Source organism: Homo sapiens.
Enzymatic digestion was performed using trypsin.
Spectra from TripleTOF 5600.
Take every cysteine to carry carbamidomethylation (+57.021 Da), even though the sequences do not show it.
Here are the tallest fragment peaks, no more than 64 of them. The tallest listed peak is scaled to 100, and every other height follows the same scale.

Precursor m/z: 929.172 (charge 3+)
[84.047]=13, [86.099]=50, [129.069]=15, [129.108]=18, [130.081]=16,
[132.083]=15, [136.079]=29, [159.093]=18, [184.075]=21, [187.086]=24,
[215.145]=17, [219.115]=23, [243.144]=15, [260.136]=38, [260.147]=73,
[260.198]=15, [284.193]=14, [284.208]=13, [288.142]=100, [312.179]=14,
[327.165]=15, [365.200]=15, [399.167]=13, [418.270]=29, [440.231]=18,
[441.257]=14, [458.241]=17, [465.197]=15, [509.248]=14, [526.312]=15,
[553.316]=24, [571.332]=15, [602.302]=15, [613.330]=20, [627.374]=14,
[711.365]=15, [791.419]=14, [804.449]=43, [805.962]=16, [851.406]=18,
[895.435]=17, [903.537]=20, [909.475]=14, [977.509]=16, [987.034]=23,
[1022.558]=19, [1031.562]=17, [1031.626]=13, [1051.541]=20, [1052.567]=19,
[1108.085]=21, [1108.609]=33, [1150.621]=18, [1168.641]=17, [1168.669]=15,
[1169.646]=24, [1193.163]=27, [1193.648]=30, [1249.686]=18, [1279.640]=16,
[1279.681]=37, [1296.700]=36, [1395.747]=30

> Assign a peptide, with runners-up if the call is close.
TWLGLLEEAYTLVQHQVSEGLSALK (99%)

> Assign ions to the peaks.
m/z 84.047: immonium E-H2O
m/z 86.099: immonium L/I
m/z 136.079: immonium Y
m/z 159.093: immonium W
m/z 260.136: a2
m/z 260.198: y2
m/z 288.142: b2
m/z 365.200: VQH internal
m/z 418.270: y4
m/z 440.231: b4-H2O
m/z 458.241: b4
m/z 465.197: EAYT internal
m/z 553.316: b5-H2O
m/z 571.332: b5
m/z 804.449: y8
m/z 903.537: y9
m/z 987.034: y18++
m/z 1031.562: y10
m/z 1051.541: y19++
m/z 1108.085: y20++
m/z 1150.621: y11-H2O
m/z 1168.641: y11
m/z 1193.163: y22++
m/z 1193.648: y22++ isotope
m/z 1249.686: y23++
m/z 1279.681: y12-NH3
m/z 1296.700: y12
m/z 1395.747: y13

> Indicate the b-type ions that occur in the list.
b2, b4 and b5.

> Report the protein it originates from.
Protein Niban 1 (NIBAN1, Q9BZQ8), residues 271 to 295.

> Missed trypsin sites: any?
No.

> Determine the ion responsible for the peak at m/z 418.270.
You are looking at y4 at m/z 418.270, which corresponds to the last 4 residues (SALK), charge 1+.